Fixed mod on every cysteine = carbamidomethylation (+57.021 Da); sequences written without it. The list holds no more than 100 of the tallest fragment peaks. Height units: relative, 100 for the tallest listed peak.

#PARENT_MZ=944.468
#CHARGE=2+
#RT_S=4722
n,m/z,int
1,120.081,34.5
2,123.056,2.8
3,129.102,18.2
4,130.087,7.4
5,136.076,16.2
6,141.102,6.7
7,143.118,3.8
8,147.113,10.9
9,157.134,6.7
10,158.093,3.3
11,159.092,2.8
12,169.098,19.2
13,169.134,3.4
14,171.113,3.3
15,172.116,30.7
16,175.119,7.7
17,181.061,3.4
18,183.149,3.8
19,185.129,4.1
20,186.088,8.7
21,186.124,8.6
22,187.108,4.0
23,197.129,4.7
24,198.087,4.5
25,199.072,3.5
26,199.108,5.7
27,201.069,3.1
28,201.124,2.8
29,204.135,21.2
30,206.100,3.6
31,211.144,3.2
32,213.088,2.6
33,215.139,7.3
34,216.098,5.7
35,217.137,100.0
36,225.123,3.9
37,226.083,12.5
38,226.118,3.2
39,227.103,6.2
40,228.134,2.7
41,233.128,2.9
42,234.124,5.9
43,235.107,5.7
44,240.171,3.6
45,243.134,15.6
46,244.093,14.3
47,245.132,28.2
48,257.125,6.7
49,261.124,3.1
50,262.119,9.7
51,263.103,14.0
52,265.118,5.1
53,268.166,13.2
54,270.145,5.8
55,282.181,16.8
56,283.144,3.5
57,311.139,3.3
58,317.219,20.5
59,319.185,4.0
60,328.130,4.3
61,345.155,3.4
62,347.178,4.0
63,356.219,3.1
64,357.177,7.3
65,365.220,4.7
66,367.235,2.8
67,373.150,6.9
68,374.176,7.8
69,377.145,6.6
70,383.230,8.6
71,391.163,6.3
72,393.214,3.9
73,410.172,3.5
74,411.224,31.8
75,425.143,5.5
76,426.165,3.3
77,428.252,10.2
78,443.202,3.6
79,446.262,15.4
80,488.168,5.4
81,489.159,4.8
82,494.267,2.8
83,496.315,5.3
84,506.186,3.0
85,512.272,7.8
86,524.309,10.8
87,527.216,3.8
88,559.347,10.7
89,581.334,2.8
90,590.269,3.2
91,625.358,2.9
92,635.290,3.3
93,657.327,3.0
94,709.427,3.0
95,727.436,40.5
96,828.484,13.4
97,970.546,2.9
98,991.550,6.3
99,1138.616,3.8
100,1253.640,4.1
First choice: MIENFDFYTPALELGK
Probability correct: 99%
Next best: -
PTMs: none
Formula: C88H130N18O26S
Share of listed intensity explained: 76%
Bond coverage: 12 of 15
Taxon: Treponema denticola
Measured neutral mass: 1886.921 Da
Order taken from the database: M1-I2, N4-F5, P10-A11
Identified fragments: [(147.113, "y1"), (204.135, "y2"), (317.219, "y3"), (446.262, "y4"), (559.347, "y5"), (727.436, "y7"), (828.484, "y8"), (991.550, "y9"), (1138.616, "y10"), (1253.640, "y11"), (245.132, "b2"), (374.176, "b3"), (635.290, "b5"), (129.102, "y1-H2O"), (130.087, "y1-NH3"), (186.124, "y2-H2O"), (187.108, "y2-NH3"), (428.252, "y4-H2O"), (709.427, "y7-H2O"), (217.137, "a2"), (141.102, "internal-PA-CO"), (143.118, "internal-LG-CO"), (157.134, "internal-AL-CO"), (169.098, "internal-PA"), (171.113, "internal-LG"), (185.129, "internal-AL"), (199.108, "internal-TP"), (215.139, "internal-IE-CO"), (216.098, "internal-EN-CO"), (225.123, "internal-IE-H2O"), (226.083, "internal-EN-H2O"), (234.124, "internal-NF-CO"), (235.107, "internal-FD-CO"), (243.134, "internal-IE"), (244.093, "internal-EN"), (262.119, "internal-NF"), (263.103, "internal-FD"), (265.118, "internal-YT"), (270.145, "internal-TPA"), (282.181, "internal-PAL"), (283.144, "internal-FY-CO"), (311.139, "internal-FY"), (356.219, "internal-LEL"), (357.177, "internal-IEN"), (373.150, "internal-ENF-H2O"), (377.145, "internal-NFD"), (383.230, "internal-TPAL"), (391.163, "internal-ENF"), (410.172, "internal-FDF"), (411.224, "internal-PALE"), (426.165, "internal-DFY"), (506.186, "internal-ENFD"), (524.309, "internal-PALEL"), (527.216, "internal-DFYT"), (581.334, "internal-PALELG"), (120.081, "F immonium"), (136.076, "Y immonium")]

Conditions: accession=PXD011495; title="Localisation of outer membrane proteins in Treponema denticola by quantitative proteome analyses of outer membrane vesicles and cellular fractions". Sampled organism(s): Treponema denticola ATCC 35405. Experimental condition: strain: ATCC 35405. The digesting enzyme was trypsin. Instrument and fragmentation method: Q Exactive, HCD.